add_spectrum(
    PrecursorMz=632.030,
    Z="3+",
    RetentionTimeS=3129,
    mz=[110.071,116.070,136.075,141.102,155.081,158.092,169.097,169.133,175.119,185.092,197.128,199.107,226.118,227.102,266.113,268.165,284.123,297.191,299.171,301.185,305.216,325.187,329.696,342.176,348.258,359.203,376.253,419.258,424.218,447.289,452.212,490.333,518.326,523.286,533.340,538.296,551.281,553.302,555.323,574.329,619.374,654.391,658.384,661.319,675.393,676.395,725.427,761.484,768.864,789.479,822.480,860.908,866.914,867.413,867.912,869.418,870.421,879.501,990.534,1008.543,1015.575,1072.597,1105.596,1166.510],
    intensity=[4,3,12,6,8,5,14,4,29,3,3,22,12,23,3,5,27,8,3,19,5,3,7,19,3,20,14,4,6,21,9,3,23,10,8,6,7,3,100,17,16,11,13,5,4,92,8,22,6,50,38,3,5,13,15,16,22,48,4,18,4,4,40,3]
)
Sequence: (tmtpro)-AAATGLPEGPAVPVPSR (confidence 0.99)
Molecular formula: C78[13C]7H141N21[15N]2O25
Intensity explained: 80%
Organism: Homo sapiens
Observed mass: 1893.068 Da
Fragment ions: 175.119 = y1, 359.203 = y3, 555.323 = y5, 654.391 = y6, 725.427 = y7, 822.480 = y8, 879.501 = y9, 1008.543 = y10, 1105.596 = y11, 553.302 = y11++, 376.253 = b1, 447.289 = b2, 518.326 = b3, 619.374 = b4, 676.395 = b5, 789.479 = b6, 1015.575 = b8, 1072.597 = b9, 158.092 = y1-NH3, 342.176 = y3-NH3, 538.296 = y5-NH3, 990.534 = y10-H2O, 658.384 = b5-H2O, 348.258 = a1, 490.333 = a3, 761.484 = a6, 141.102 = int PA-CO, 155.081 = int GP, 169.097 = int PA, 169.133 = int VP-CO, 185.092 = int PS, 197.128 = int VP, 199.107 = int PE-CO, 226.118 = int GPA, 227.102 = int PE, 266.113 = int PEG-H2O, 268.165 = int GLP, 284.123 = int PEG, 325.187 = int GPAV, 452.212 = int PEGPA, 551.281 = int PEGPAV, 305.216 = intact tag

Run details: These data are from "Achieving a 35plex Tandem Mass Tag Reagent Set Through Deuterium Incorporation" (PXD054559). The sample analysed here came from Homo sapiens. Sample conditions: material: cells. The protein sample was treated with trypsin for digestion. The fragments were produced by HCD.